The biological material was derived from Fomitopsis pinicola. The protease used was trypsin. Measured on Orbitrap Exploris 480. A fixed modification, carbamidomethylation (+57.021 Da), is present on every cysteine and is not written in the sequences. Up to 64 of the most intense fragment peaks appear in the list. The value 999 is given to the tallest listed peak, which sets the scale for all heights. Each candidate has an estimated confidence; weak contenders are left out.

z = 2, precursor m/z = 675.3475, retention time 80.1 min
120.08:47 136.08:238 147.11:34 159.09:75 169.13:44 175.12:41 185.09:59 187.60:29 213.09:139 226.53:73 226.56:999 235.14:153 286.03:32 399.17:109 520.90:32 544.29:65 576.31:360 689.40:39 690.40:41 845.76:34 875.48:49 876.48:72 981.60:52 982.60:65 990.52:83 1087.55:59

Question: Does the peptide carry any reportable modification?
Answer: None to report.

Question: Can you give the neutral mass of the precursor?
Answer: It is 1348.680 Da, since (m/z − 1.00728) × 2 gives that value.

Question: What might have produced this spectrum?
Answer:
1) YVPDWLPGAGFK: confident, 99%

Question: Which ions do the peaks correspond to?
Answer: 120.08 = imm F, 136.08 = imm Y, 147.11 = y1, 159.09 = imm W, 235.14 = a2, 399.17 = PDW internal, 544.29 = y10 2+, 576.31 = y6, 689.40 = y7, 875.48 = y8, 990.52 = y9, 1087.55 = y10